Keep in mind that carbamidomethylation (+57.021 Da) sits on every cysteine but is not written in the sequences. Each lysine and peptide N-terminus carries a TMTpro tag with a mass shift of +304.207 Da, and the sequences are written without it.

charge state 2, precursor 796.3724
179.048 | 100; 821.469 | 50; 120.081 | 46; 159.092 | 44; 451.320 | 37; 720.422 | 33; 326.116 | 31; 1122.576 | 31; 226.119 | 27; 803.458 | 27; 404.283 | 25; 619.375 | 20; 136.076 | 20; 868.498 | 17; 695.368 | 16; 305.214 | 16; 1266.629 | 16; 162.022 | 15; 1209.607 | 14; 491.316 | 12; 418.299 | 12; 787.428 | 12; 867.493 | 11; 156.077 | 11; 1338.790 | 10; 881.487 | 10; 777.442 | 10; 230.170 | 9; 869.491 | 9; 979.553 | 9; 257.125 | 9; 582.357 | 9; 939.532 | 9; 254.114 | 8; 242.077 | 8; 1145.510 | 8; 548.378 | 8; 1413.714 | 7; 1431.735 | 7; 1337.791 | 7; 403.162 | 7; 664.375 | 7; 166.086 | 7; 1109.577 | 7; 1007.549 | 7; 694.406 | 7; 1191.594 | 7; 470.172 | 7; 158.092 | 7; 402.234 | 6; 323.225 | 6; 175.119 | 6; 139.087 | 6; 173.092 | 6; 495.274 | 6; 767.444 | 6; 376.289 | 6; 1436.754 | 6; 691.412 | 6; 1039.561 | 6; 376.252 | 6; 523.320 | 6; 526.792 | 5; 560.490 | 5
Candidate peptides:
1. VSQTTWDSGFC [0.99]
PTMs: only the fixed ones
Elemental formula: C63[13C]7H103N15[15N]2O23S
Theoretical neutral mass: 1590.7309 Da
Mass error: -0.4 ppm
Intensity explained: 55%
Backbone bonds with an ion: 10 of 10
Protein: Coronin-1A (Coro1a, O89053)
Protein positions: 30-40
Stretches of unproven order: none
Peak labels: imm F at 120.081 | imm W at 159.092 | y1 at 179.048 | whole tag at 305.214 | y2 at 326.116 | a1 at 376.289 | int. TWD at 403.162 | b1 at 404.283 | y4 at 470.172 | b2 at 491.316 | b3 at 619.375 | b4 at 720.422 | b5-H2O at 803.458 | b5 at 821.469 | a6 at 979.553 | b6 at 1007.549 | b7 at 1122.576 | b8-H2O at 1191.594 | b8 at 1209.607 | b9 at 1266.629

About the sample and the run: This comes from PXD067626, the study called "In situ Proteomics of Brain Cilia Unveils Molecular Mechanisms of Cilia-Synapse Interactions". The sample derives from Mus musculus. Conditions of this sample: extract: streptavidin-enriched biotinylated proteins; fraction: fraction 5. The protein sample was treated with trypsin for digestion. Method used for fragmentation: HCD.